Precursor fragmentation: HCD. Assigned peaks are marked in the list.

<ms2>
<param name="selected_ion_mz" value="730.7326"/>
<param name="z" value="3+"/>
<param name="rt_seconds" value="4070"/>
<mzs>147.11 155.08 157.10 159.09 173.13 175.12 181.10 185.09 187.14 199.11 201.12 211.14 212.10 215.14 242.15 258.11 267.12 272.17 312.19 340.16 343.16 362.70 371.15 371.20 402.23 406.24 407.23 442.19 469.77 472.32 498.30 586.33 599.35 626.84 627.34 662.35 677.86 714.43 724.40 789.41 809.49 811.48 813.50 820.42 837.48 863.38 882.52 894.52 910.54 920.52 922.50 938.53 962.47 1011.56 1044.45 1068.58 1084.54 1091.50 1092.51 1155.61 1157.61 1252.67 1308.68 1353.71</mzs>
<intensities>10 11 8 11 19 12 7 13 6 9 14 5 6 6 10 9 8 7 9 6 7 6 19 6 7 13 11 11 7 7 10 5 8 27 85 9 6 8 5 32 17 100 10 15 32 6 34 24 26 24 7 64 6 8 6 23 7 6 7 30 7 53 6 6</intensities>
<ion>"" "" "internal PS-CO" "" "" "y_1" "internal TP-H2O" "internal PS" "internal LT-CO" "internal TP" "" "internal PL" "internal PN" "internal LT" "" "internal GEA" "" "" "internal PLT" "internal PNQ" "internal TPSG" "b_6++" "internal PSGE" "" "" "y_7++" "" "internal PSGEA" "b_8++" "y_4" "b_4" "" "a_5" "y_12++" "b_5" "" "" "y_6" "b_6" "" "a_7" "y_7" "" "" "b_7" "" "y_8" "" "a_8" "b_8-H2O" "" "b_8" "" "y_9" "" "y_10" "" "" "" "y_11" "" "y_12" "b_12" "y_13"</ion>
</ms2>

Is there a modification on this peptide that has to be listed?
No.

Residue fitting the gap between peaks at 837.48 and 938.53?
For a gap of 101.05, the match is threonine (T), with residue mass 101.05.

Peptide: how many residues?
A total of 20 residues.

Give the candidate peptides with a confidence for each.
RELVEPLTPSGEAPNQALLR (confidence 99%)

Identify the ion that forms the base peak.
The peak at m/z 811.48 is the ion y_7, which here means the last 7 residues (PNQALLR), charge 1+.

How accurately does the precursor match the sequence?
Computed m/z 730.7341, giving -2.0 ppm error.